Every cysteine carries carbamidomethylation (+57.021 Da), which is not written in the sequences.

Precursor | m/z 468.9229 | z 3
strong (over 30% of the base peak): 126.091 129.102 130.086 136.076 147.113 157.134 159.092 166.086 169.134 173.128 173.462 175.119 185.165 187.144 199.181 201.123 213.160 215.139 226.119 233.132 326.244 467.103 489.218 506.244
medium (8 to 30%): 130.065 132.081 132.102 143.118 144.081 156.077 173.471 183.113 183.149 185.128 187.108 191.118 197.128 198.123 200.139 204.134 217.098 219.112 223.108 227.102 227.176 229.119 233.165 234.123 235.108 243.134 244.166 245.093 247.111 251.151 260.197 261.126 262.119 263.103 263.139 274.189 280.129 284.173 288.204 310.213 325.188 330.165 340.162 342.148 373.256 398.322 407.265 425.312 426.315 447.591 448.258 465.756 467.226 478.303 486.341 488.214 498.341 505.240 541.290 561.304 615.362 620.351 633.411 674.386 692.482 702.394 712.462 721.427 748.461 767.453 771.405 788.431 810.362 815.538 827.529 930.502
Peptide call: M[+15.9949]LTLDLSHAFLK
Confidence: high
Also possible: none
PTMs: oxidation on M1
Formula: C64H105N15O18S
Monoisotopic mass: 1403.7483 Da
Explained intensity: 17%
Bond coverage: 8 of 11
Order not shown by the fragments: M1-L2, T3-L4, D5-L6
Labelled peaks:
129.10  y1-18
130.09  y1-17
147.11  y1
197.13  b2-64
204.13  y3^2+
233.13  a2
260.20  y2
261.13  b2
407.27  y3
447.59  precursor-64^3+
465.76  y8^2+
478.30  y4
615.36  y5
620.35  y11-18^2+
702.39  y6
930.50  y8

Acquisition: Sample details: organism: mouse gut microbiome with Escherichia coli spike-in; material: feces peptides spiked with E. coli peptides; treatment: 13C-labeled E. coli peptide spike-in; dose: 2 atom% 13C. For digestion, trypsin was used. Peptides were fragmented with HCD and the spectra were recorded on Orbitrap Fusion.